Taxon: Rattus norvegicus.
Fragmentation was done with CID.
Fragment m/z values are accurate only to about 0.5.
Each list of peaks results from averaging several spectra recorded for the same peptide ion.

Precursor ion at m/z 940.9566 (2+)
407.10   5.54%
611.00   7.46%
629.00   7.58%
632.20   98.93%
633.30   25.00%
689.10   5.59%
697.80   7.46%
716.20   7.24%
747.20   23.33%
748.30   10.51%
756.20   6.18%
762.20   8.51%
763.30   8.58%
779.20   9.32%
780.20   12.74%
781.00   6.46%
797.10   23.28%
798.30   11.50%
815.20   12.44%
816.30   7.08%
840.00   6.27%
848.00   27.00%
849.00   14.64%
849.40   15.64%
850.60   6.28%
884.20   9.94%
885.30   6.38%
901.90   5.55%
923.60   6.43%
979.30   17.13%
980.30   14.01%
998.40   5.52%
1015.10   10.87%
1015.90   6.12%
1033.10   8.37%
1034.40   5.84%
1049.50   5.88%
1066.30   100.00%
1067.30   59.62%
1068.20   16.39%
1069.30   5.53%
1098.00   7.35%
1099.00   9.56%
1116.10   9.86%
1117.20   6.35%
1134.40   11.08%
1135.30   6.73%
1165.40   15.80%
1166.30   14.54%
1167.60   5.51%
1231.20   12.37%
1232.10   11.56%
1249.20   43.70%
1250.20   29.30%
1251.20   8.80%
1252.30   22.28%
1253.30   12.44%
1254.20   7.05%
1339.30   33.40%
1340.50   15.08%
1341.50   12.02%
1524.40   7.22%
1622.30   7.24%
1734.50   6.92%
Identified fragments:
mz,ion
1066.30,y9
632.20,y5
1067.30,y9 iso1
1249.20,b13
1339.30,y12
1250.20,b13 iso1
633.30,y5 iso1
747.20,y6
797.10,b9-H2O
1252.30,y11
979.30,y8
1165.40,y10
1340.50,y12 iso1
1166.30,y10 iso1
815.20,b9
1253.30,y11 iso1
1134.40,b12
748.30,y6 iso1
884.20,b10-H2O
629.00,b7
611.00,b7-H2O
716.20,b8
1524.40,y14
816.30,b9 iso1
1734.50,b17
1135.30,b12 iso1
407.10,y3
Matches:
  GGLEGQSSVSMTDPQFLK 99%
Matched intensity: 65%; Source protein: Leucine-rich repeat-containing protein 7 (Lrrc7, P70587); Position in protein: 1150-1167; Species: Rattus norvegicus; Residues whose order the peaks leave open: G1-E4, G5-Q6, M11-T12, P14-Q15, F16-L17